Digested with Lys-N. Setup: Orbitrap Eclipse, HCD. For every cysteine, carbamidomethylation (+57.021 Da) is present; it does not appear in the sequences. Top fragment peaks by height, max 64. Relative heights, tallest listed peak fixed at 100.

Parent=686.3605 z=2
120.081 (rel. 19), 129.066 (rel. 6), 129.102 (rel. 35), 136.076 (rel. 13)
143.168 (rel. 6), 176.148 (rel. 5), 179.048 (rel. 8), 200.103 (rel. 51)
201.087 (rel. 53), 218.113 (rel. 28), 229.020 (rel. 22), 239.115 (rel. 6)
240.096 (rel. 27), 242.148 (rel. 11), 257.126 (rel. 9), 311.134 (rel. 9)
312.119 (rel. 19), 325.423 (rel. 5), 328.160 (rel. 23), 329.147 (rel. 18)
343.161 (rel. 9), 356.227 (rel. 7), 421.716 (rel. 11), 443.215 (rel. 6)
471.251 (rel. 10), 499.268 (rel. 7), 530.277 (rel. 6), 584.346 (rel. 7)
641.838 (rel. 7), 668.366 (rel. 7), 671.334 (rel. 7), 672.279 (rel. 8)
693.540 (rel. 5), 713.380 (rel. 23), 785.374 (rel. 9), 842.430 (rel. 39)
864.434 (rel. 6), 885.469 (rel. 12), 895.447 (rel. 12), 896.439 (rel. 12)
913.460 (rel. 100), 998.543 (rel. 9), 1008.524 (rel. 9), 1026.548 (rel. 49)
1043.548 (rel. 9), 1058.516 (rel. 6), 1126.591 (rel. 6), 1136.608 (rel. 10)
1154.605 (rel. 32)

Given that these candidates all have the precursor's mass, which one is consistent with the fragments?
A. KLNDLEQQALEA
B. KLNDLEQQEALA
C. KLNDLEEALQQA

Candidate C.

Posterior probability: 0.99
Assigned peaks:
  218.113 y2
  356.227 b3
  471.251 b4
  584.346 b5
  713.380 b6
  842.430 b7
  421.716 b7^2
  913.460 b8
  1026.548 b9
  1154.605 b10
  641.838 b11^2
  200.103 y2-H2O
  201.087 y2-NH3
  328.160 y3-H2O
  329.147 y3-NH3
  895.447 b8-H2O
  896.439 b8-NH3
  1008.524 b9-H2O
  1136.608 b10-H2O
  885.469 a8
  242.148 internal-LQ
  257.126 internal-QQ
  343.161 internal-LND
  443.215 internal-LEEA